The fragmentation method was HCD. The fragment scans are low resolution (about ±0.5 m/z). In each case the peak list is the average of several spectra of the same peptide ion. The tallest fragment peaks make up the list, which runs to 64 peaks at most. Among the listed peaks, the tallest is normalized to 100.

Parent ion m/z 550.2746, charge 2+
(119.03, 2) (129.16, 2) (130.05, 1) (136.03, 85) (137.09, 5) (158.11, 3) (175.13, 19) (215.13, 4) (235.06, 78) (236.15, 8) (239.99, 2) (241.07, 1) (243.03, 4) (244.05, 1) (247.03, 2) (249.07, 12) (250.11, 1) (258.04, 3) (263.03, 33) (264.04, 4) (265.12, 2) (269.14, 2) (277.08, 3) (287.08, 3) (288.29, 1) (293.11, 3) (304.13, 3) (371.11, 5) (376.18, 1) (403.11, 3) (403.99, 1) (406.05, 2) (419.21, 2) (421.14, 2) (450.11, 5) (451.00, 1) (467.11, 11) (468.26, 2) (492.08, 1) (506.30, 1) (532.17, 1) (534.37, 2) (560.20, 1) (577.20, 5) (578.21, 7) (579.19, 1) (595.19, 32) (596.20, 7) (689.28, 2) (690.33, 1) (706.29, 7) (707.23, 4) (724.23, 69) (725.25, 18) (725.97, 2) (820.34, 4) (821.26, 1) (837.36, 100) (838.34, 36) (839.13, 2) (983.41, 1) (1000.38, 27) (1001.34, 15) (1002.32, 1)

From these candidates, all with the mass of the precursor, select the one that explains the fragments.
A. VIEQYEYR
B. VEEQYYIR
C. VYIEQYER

Candidate C. The number of matched b and y ions is 3 for A, 4 for B and 10 for C.

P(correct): 0.99
Peak annotations:
ion	m/z
immonium Y	136.03
y1-NH3	158.11
y1	175.13
a2	235.06
b2	263.03
y2-NH3	287.08
y2	304.13
y3-NH3	450.11
y3-NH3 13C	451.00
y3	467.11
y3 13C	468.26
y4-H2O	577.20
y4-NH3	578.21
y4-NH3 13C	579.19
y4	595.19
y4 13C	596.20
y5-H2O	706.29
y5	724.23
y5 13C	725.25
y6-NH3	820.34
y6-NH3 13C	821.26
y6	837.36
y6 13C	838.34
y7	1000.38
y7 13C	1001.34